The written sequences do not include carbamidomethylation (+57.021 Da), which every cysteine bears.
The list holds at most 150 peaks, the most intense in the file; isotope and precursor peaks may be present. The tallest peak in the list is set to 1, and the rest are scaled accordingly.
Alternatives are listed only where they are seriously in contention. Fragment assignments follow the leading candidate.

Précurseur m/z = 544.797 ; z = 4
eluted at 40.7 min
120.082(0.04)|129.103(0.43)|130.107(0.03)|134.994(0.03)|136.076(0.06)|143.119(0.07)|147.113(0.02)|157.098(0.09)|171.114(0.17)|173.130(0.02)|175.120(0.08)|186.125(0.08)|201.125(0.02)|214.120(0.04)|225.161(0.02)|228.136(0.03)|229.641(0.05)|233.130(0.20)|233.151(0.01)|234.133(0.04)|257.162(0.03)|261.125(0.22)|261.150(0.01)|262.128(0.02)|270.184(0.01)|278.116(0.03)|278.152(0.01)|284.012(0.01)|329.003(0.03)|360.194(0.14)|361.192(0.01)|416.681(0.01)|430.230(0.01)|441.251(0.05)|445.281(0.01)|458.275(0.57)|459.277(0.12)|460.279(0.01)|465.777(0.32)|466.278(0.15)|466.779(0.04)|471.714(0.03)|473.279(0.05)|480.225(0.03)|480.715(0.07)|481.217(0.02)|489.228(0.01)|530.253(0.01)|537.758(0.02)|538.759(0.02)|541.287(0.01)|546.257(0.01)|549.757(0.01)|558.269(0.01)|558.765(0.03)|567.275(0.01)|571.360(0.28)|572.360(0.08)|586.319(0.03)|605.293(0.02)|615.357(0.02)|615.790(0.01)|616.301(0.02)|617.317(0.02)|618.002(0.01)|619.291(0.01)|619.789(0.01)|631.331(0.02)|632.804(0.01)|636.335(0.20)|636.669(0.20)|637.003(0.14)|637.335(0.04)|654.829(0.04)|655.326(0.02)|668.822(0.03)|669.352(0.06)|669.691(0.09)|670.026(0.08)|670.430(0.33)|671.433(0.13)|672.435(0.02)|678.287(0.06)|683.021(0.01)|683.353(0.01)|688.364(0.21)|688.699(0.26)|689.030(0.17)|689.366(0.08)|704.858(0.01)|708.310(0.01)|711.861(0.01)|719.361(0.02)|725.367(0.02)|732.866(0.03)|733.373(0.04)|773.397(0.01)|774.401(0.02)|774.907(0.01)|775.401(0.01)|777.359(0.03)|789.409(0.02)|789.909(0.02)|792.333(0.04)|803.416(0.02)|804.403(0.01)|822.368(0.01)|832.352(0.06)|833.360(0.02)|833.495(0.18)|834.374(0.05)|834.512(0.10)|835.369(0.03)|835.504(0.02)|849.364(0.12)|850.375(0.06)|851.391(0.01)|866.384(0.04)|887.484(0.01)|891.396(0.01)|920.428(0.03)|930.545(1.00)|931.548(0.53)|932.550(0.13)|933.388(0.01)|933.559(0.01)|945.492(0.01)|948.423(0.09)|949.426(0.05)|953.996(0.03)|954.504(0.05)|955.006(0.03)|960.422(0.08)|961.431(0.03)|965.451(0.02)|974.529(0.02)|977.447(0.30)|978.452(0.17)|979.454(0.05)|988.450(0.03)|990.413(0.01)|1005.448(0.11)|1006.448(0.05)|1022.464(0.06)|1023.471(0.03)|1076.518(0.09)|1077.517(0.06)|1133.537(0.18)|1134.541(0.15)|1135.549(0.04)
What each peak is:
y1	175.120
y4	458.275
y4 2+	229.641
y5	571.360
y6	670.430
y7	833.495
y8	930.545
y8 2+	465.777
y11 2+	615.357
y17 2+	953.996
y17 3+	636.335
y18 3+	669.352
y19 3+	688.364
b2	171.114
b3	270.184
b15 2+	803.416
y2-NH3	257.162
y4-NH3	441.251
y17-NH3 2+	945.492
a2	143.119
int. GV-CO	129.103
int. GV	157.098
int. GK	186.125
int. GVG	214.120
int. VGA	228.136
int. PY-CO	233.130
int. PY	261.125
int. PYV	360.194
int. PYVL	473.279
Y immonium	136.076
int. GV-CO isotope	130.107
int. PY-CO isotope	234.133
int. PY isotope	262.128
y4 isotope	459.277
y4 2nd isotope	460.279
y8 2+ isotope	466.278
y8 2+ 2nd isotope	466.779
y5 isotope	572.360
y17 3+ isotope	636.669
y17 3+ 2nd isotope	637.003
y17 3+ 3rd isotope	637.335
y18 3+ isotope	669.691
y18 3+ 2nd isotope	670.026
y6 isotope	671.433
y6 2nd isotope	672.435
y19 3+ isotope	688.699
y19 3+ 2nd isotope	689.030
y19 3+ 3rd isotope	689.366
y8 isotope	931.548
y8 2nd isotope	932.550
y8 3rd isotope	933.559
y17 2+ isotope	954.504
y17 2+ 2nd isotope	955.006
Top candidate: LGVGAYRDDNGKPYVLPSVR
Certainty: firm, 99%
Next best: none close
Calculated mass: 2175.1437 Da; Bond coverage: 10 of 19; Observed mass: 2175.159 Da; Order taken from the database: G4-D9, N10-K12, P17-V19

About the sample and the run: This sample is of Homo sapiens origin. Fragmentation: HCD.